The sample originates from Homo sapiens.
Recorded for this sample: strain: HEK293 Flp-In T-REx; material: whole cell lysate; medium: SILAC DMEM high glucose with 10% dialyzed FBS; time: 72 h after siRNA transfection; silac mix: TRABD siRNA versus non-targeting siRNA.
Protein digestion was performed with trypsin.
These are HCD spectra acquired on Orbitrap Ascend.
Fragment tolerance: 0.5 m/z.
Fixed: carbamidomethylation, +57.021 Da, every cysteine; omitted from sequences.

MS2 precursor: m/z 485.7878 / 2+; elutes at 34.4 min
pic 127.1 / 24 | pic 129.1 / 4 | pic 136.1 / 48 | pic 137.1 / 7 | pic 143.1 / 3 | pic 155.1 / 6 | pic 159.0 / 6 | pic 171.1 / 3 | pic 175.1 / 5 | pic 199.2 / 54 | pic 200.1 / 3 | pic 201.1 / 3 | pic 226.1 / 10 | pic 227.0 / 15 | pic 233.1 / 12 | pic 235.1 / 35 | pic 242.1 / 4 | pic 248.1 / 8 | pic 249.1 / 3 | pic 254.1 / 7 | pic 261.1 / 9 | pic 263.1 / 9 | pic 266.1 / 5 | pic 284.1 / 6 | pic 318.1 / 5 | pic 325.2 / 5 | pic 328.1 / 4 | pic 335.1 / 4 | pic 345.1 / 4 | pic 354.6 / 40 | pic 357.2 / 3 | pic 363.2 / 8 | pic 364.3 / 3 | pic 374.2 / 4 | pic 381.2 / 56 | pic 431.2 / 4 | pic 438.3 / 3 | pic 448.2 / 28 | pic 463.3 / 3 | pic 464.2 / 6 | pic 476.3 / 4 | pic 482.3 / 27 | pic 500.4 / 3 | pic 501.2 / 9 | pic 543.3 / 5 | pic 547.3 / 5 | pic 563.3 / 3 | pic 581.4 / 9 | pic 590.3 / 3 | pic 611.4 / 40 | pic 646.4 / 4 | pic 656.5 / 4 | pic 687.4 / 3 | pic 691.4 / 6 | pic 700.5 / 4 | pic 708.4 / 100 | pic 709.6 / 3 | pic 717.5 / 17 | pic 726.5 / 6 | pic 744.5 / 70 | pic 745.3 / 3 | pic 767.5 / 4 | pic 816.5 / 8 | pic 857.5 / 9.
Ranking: {"LIYVTPEK(+8)": "98%"}
Backbone bonds with an ion: 7 of 7 | Neutral mass: 969.561 Da | Order not fixed by the main ion series: none
Fragment assignments:
pic 127.1 / 24 (?) | pic 129.1 / 4 (?) | pic 136.1 / 48 (immonium Y) | pic 137.1 / 7 (?) | pic 143.1 / 3 (?) | pic 155.1 / 6 (y1) | pic 159.0 / 6 (?) | pic 171.1 / 3 (?) | pic 175.1 / 5 (?) | pic 199.2 / 54 (a2) | pic 200.1 / 3 (?) | pic 201.1 / 3 (?) | pic 226.1 / 10 (?) | pic 227.0 / 15 (b2) | pic 233.1 / 12 (?) | pic 235.1 / 35 (?) | pic 242.1 / 4 (?) | pic 248.1 / 8 (?) | pic 249.1 / 3 (?) | pic 254.1 / 7 (?) | pic 261.1 / 9 (?) | pic 263.1 / 9 (?) | pic 266.1 / 5 (?) | pic 284.1 / 6 (y2) | pic 318.1 / 5 (?) | pic 325.2 / 5 (?) | pic 328.1 / 4 (?) | pic 335.1 / 4 (?) | pic 345.1 / 4 (?) | pic 354.6 / 40 (?) | pic 357.2 / 3 (?) | pic 363.2 / 8 (y3-H2O) | pic 364.3 / 3 (?) | pic 374.2 / 4 (?) | pic 381.2 / 56 (y3) | pic 431.2 / 4 (?) | pic 438.3 / 3 (?) | pic 448.2 / 28 (?) | pic 463.3 / 3 (?) | pic 464.2 / 6 (y4-H2O) | pic 476.3 / 4 (?) | pic 482.3 / 27 (y4) | pic 500.4 / 3 (?) | pic 501.2 / 9 (?) | pic 543.3 / 5 (?) | pic 547.3 / 5 (?) | pic 563.3 / 3 (?) | pic 581.4 / 9 (y5) | pic 590.3 / 3 (b5) | pic 611.4 / 40 (?) | pic 646.4 / 4 (?) | pic 656.5 / 4 (?) | pic 687.4 / 3 (b6) | pic 691.4 / 6 (?) | pic 700.5 / 4 (?) | pic 708.4 / 100 (?) | pic 709.6 / 3 (?) | pic 717.5 / 17 (?) | pic 726.5 / 6 (y6-H2O) | pic 744.5 / 70 (y6) | pic 745.3 / 3 (y6+i) | pic 767.5 / 4 (?) | pic 816.5 / 8 (b7) | pic 857.5 / 9 (y7).